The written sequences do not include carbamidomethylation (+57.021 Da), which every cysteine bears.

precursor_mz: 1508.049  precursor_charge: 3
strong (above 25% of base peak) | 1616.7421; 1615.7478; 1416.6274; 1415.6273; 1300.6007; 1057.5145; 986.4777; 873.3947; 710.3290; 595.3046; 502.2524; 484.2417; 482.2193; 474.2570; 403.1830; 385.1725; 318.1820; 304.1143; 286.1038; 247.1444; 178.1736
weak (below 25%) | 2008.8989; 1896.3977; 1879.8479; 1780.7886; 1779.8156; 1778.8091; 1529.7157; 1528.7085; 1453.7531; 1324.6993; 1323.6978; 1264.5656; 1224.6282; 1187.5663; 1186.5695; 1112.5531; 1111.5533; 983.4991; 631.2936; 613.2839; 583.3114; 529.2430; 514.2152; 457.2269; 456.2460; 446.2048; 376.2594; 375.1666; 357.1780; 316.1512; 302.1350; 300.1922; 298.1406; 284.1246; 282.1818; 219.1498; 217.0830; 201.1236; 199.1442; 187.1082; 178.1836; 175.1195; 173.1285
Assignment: VSDTVVEPYNATLSVHQLVEN(deam)TDETYSIDNEALYDICFR picked at isotope +1
Assignment confidence: low, 45%
Alternatives: VSDTVVEPYN(deam)ATLSVHQLVENTDETYSIDNEALYDICFR picked at isotope +1 [low, 45%]
Matched peaks, taking the likeliest candidate: 173.1285 internal TV-28 | 175.1195 y1 | 187.1082 b2 | 199.1442 internal VV | 201.1236 internal TV | 217.0830 internal DT | 282.1818 internal TVV-18 | 284.1246 b3-18 | 286.1038 internal SDT-18 | 298.1406 internal DTV-18 | 300.1922 internal TVV | 302.1350 b3 | 304.1143 internal SDT | 316.1512 internal DTV | 375.1666 internal PYN | 385.1725 b4-18 | 403.1830 b4 | 446.2048 internal PYNA | 457.2269 internal LVEN(deam) | 474.2570 a5 | 482.2193 y3 | 484.2417 b5-18 | 502.2524 b5 | 583.3114 b6-18 | 595.3046 y4 | 710.3290 y5 | 873.3947 y6 | 986.4777 y7 | 1057.5145 y8 | 1300.6007 y10 | 1415.6273 y11 | 1416.6274 y11 isotope | 1528.7085 y12 | 1529.7157 y12 isotope | 1615.7478 y13 | 1616.7421 y13 isotope | 1778.8091 y14 | 1779.8156 y14 isotope | 1879.8479 y15 | 2008.8989 y16

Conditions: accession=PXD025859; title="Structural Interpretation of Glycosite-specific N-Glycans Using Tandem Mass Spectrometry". Recorded for this sample: organism: Mus musculus; material: brain; treatment: untreated; extract: MAX glycopeptide enrichment. The protease used was trypsin. Spectra were acquired by HCD fragmentation; the instrument was Orbitrap Fusion Lumos.